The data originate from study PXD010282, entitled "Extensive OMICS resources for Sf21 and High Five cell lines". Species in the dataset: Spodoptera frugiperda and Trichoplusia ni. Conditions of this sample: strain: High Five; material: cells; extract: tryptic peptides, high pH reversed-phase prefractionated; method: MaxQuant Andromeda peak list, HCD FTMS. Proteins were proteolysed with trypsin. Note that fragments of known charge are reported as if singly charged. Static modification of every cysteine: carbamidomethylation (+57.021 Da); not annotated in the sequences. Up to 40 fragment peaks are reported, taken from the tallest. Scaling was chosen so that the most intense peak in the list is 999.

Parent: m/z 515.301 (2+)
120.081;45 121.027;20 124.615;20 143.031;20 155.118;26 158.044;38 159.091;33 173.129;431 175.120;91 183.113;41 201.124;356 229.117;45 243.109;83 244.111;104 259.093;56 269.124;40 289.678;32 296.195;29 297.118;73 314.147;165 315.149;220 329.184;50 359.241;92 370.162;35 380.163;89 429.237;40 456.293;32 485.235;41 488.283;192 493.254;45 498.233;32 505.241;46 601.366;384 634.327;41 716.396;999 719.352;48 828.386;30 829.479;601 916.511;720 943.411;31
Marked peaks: 175.120 (y1 +R) | 359.241 (y3 +AL) | 488.283 (y4 +E) | 601.366 (y5 +L) | 716.396 (y6 +D) | 829.479 (y7 +I) | 916.511 (y8 +S) | 201.124 (b2 +LS) | 429.237 (b4 +ID) | 183.113 (b2-H2O) | 296.195 (b3-H2O) | 173.129 (a2) | 229.117 (int. ID)
Sequences that fit: {"LSIDLEALR": "99%"}
PTMs: none; Chemical formula: C45H80N12O15; Share of listed intensity explained: 73%; Bond coverage: 7 of 8; Protein's organism: Trichoplusia ni